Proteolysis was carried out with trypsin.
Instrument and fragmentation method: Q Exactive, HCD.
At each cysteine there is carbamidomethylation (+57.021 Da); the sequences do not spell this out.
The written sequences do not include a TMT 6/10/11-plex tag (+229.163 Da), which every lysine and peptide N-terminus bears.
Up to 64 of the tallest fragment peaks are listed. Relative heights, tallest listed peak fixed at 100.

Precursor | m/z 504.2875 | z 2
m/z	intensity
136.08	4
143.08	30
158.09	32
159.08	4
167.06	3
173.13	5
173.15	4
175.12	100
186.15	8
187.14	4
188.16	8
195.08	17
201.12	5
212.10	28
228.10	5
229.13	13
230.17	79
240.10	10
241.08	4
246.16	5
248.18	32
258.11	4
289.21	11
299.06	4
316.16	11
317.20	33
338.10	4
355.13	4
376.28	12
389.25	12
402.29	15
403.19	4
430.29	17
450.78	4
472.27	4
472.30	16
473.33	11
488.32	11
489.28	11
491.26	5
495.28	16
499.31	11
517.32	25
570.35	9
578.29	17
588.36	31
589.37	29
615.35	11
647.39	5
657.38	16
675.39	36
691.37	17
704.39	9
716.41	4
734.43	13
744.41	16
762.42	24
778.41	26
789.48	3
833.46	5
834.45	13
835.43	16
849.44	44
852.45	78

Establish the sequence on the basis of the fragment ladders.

The precursor is at m/z 504.2875, its charge is 2+, and its neutral mass is 1006.560 Da.

Start at 19.018 (water plus a proton) and follow the y series from the C-terminus:
y1 175.12: +156.10 = R
y2 246.16: +71.04 = A
y? 491.26: +245.10 = a gap consistent with M + N
y? 578.29: +87.03 = S
y? 691.37: +113.08 = L/I
Intact peptide (MH+) less the final y ion: 316.20 = S with the terminal +229.16

We read the b series from the N-terminus, starting from a proton (1.007):
b1 317.20: +316.19 = S with the terminal +229.16
b2 430.29: +113.09 = L/I
b3 517.32: +87.03 = S
b4 588.36: +71.04 = A
b5 675.39: +87.03 = S
b6 762.42: +87.03 = S
b7 833.46: +71.04 = A
Last b ion to MH+ minus water: 156.10 = R

Spectrum assigned to SISASSAR (calc. 1006.561 Da). The masses do not tell L from I, so that choice is not read from the ladders.

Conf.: very strong
Assignments: {"158.09": "y1-NH3", "159.08": "int. SA", "173.13": "int. IS-CO", "175.12": "y1", "201.12": "int. IS", "229.13": "y2-NH3", "230.17": "cleaved tag", "246.16": "y2", "289.21": "a1", "316.16": "y3-NH3", "317.20": "b1", "402.29": "a2", "403.19": "y4-NH3", "430.29": "b2", "491.26": "y5", "495.28": "precursor-H2O^2", "499.31": "b3-H2O", "517.32": "b3", "570.35": "b4-H2O", "578.29": "y6", "588.36": "b4", "647.39": "a5", "657.38": "b5-H2O", "675.39": "b5", "691.37": "y7", "734.43": "a6", "744.41": "b6-H2O", "762.42": "b6", "833.46": "b7"}